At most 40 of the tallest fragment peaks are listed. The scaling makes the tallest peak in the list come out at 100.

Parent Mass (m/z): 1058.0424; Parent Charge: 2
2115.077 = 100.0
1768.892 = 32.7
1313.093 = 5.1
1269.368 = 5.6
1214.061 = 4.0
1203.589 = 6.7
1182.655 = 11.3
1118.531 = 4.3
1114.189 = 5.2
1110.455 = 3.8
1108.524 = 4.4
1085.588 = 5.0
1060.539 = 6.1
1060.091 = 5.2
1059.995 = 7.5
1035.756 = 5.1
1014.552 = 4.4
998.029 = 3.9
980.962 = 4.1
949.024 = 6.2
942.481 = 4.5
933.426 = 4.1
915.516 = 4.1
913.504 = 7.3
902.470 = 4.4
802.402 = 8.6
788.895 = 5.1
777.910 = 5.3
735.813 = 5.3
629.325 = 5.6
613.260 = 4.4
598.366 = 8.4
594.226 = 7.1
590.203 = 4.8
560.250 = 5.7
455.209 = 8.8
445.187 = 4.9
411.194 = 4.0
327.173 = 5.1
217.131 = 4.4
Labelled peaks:
m/z 598.366: y5
m/z 913.504: y8
m/z 1014.552: y9
m/z 1085.588: y10
m/z 1182.655: y11
m/z 802.402: b7
m/z 933.426: b8
m/z 2115.077: precursor
Call: FSLPVEEMPATSEVPKPTR
Certainty: very likely, 90%
Modified residues: none
Explained intensity: 44%
Backbone bonds with an ion: 6 of 18
Taxon: Mus musculus
Order taken from the database: F1-E7, S12-V14, P15-R19

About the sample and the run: Sampled organism(s): Mus musculus. Recorded for this sample: material: sperm from caudal epididymis; time: 8 weeks old; multiplexed genotypes: Tmem232 knockout and wild type. Proteins were proteolysed with trypsin. Recorded on timsTOF Pro. Processing: isotope clusters collapsed and converted to charge 1; other peaks left as measured.